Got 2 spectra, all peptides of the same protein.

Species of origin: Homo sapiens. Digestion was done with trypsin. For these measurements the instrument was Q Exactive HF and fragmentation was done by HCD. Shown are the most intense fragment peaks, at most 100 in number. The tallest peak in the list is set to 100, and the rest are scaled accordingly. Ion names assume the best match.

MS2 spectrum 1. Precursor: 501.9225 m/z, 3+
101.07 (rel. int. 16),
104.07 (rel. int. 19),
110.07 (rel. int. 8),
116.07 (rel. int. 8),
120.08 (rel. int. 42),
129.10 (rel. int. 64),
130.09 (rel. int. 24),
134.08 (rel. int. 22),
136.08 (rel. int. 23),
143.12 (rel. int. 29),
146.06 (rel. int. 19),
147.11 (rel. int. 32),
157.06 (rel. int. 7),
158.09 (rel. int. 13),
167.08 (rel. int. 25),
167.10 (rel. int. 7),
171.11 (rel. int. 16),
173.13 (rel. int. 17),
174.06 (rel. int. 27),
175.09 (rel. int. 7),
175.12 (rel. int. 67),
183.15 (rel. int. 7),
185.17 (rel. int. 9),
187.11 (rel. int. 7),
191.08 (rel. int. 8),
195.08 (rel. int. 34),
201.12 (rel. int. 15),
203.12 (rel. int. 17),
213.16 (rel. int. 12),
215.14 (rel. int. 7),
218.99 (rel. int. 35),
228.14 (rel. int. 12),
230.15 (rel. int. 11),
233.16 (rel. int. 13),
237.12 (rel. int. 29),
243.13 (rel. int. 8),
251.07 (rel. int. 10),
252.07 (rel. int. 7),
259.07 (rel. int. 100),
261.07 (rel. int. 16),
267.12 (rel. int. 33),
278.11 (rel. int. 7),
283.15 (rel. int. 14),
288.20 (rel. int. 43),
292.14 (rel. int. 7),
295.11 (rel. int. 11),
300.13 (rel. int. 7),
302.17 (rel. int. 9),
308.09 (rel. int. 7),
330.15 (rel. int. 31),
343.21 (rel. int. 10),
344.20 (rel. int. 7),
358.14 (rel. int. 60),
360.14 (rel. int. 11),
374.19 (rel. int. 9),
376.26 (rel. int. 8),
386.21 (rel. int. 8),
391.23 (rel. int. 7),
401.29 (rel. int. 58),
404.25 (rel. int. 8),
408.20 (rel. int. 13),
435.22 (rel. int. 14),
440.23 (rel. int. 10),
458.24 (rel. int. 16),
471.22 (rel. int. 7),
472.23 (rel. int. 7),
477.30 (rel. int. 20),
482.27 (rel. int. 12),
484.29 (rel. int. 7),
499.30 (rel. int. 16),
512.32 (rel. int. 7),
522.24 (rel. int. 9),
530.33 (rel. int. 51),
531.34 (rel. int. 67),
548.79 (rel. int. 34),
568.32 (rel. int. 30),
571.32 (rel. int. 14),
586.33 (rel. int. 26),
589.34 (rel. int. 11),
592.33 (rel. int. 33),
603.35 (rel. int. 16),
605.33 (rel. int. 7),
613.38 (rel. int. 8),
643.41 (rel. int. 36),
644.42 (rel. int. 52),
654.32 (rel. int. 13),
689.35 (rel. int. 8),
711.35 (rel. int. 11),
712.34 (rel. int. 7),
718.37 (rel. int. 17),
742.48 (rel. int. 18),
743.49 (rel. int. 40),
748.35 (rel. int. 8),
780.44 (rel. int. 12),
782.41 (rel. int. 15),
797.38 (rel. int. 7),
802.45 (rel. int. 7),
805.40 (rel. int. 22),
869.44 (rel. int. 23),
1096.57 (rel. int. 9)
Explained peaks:
| m/z | ion |
|---|---|
| 129.10 | y1-H2O |
| 120.08 | immonium F |
| 548.79 | y10^2 |
| 592.33 | y5 |
| 267.12 | a2 |
| 147.11 | y1 |
| 130.09 | y1-NH3 |
| 869.44 | y7 |
| 477.30 | y4 |
| 458.24 | b5-CH4SO |
| 782.41 | y6 |
| 571.32 | b6-CH4SO |
| 435.22 | y7^2 |
| 408.20 | b3 |
| 230.15 | y4-H2O^2 |
| 295.11 | b2 |
| 1096.57 | y10 |
| 522.24 | b5 |
| 376.26 | y3 |
| 344.20 | b3-CH4SO |
| 605.33 | y11^2 |
ID: M(+15.99)FIGGLSW(+3.99)DTTKK - strong

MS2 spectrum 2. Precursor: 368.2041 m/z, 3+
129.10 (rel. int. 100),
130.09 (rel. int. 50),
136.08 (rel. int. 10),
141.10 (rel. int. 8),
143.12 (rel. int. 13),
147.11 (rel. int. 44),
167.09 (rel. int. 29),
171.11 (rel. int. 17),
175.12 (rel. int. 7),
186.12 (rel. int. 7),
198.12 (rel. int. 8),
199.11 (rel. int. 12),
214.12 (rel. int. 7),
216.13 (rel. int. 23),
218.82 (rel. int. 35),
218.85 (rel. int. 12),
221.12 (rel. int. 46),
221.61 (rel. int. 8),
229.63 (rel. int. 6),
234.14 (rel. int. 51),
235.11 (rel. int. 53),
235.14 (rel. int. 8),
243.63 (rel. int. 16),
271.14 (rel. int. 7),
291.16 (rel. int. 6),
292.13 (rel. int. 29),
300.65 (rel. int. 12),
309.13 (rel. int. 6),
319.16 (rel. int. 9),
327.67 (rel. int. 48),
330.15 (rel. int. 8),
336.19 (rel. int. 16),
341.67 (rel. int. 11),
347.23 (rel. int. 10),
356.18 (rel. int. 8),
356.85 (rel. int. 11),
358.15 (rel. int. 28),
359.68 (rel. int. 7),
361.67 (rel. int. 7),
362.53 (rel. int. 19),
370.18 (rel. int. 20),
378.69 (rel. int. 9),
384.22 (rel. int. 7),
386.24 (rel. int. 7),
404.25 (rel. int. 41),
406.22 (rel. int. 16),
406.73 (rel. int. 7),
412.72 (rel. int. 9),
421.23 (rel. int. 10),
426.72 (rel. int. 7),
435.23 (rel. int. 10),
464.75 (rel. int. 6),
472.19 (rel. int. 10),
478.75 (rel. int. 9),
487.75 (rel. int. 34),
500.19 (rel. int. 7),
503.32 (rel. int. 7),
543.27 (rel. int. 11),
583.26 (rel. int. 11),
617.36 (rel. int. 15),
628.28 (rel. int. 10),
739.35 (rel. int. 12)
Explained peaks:
| m/z | ion |
|---|---|
| 129.10 | y1-H2O |
| 235.11 | b3-NH3^2 |
| 234.14 | y2 |
| 130.09 | y1-NH3 |
| 147.11 | y1 |
| 404.25 | y4 |
| 487.75 | y8^2 |
| 292.13 | b4-NH3^2 |
| 358.15 | YH(+57.02) internal |
| 216.13 | y2-H2O |
| 370.18 | b6-NH3^2 |
| 362.53 | precursor-NH3^3 |
| 171.11 | GL internal |
| 243.63 | b3^2 |
| 406.22 | y7^2 |
| 617.36 | y6 |
| 143.12 | GL-CO internal |
| 300.65 | b4^2 |
| 739.35 | b6-NH3 |
| 341.67 | b5-NH3^2 |
| 583.26 | b4-NH3 |
| 435.23 | b7^2 |
| 472.19 | YH(+57.02)N internal |
| 347.23 | y3 |
| 136.08 | immonium Y |
| 378.69 | b6^2 |
| 478.75 | b8^2 |
| 330.15 | YH(+57.02)-CO internal |
| 186.12 | NV-CO internal |
| 214.12 | NV internal |
| 386.24 | y4-H2O |
| 426.72 | b7-NH3^2 |
| 503.32 | y5 |
| 271.14 | NVG internal |
| 309.13 | H(+57.02)N internal |
ID: KYH(+57.02)NVGLSK - strong

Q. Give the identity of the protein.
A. Heterogeneous nuclear ribonucleoprotein D0 (HNRNPD, Q14103).

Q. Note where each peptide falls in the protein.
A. MFIGGLSWDTTKK (99-111), KYHNVGLSK (243-251).

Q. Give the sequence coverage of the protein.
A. 22 of 355 amino acid residues (6%).